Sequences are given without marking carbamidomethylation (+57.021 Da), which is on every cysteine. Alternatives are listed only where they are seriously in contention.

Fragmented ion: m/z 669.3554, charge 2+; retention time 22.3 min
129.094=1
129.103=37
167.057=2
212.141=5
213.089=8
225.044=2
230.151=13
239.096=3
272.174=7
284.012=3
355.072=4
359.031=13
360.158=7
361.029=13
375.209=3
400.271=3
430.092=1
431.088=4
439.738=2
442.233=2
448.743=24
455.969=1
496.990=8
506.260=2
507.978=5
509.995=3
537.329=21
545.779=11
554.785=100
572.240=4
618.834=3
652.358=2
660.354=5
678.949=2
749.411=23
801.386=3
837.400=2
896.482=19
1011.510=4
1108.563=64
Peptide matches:
  TKPDFPDHKPR 99%
PTMs: none; Theoretical neutral mass: 1336.6888 Da; Precursor error: +5.6 ppm; Matched intensity: 77%; Backbone bonds with an ion: 9 of 10; Measured neutral mass: 1336.696 Da; Order not fixed by the main ion series: P10-R11
Ion assignments: 554.79 y9(2+), 1108.56 y9, 448.74 y7(2+), 749.41 y6, 537.33 y4, 896.48 y7, 230.15 b2, 545.78 y9-H2O(2+), 213.09 int. PD, 360.16 int. PDF, 272.17 y2, 212.14 b2-H2O, 660.35 precursor-H2O(2+), 572.24 int. PDFPD, 1011.51 y8, 618.83 y10(2+), 801.39 b7, 400.27 y3, 375.21 y6(2+), 442.23 b4, 652.36 y5, 506.26 y8(2+), 439.74 y7-H2O(2+)

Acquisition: The analysed material came from Homo sapiens. Protein digestion was performed with trypsin. Fragmentation method: HCD.